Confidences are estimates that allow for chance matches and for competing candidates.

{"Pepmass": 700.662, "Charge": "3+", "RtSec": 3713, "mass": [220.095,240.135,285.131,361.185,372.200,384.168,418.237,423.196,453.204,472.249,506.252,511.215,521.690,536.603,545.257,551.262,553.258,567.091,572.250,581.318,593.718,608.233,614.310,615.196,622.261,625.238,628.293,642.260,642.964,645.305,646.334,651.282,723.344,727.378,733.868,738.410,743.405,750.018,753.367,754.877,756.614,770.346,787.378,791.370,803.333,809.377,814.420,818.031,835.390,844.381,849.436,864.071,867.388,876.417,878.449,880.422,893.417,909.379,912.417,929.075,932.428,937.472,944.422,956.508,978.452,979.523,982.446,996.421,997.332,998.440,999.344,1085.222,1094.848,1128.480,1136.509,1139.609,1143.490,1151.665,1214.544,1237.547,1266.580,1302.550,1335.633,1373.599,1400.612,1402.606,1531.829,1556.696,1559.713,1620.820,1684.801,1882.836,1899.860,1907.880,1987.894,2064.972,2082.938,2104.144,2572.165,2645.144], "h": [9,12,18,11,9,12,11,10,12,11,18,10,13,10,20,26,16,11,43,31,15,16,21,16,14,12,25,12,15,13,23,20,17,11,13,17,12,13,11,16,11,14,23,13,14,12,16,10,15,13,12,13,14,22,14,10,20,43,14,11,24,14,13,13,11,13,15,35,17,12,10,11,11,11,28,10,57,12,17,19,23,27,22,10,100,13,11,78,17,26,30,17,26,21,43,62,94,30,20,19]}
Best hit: LSNTQGVVSAFSTM[+31.9898]M[+15.9949]SVHR
Confidence: 0.85
Competing matches: something else, probability 0.15
Mods: dioxidation on M14 and oxidation on M15
Calculated mass: 2098.9776 Da
Share of listed intensity explained: 31%
Backbone bonds with an ion: 11 of 18
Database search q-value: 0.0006
Organism: Homo sapiens
Order not shown by the fragments: L1-S2, G6-V7, T13-M14, M15-R19
Peak annotations:
| m/z | ion |
|---|---|
| 572.250 | y9(2+) |
| 581.318 | y5-CH4SO |
| 628.293 | y5-NH3 |
| 645.305 | y5 |
| 651.282 | y11(2+) |
| 770.346 | y14-NH3(2+) |
| 893.417 | y16(2+) |
| 909.379 | y7 |
| 932.428 | y8-CH4SO |
| 996.421 | y8 |
| 1143.490 | y9 |
| 1214.544 | y10 |
| 1400.612 | y12 |
| 1556.696 | y14 |
| 1684.801 | y15 |
| 1882.836 | y17-NH3 |
| 1899.860 | y17 |
| 1907.880 | b18-H2O |

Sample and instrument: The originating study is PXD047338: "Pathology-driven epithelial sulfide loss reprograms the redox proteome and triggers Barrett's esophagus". The sample was taken from Homo sapiens. The sample: material: esophageal biopsy. Protein digestion was performed with trypsin. Spectra were acquired on timsTOF Pro 2.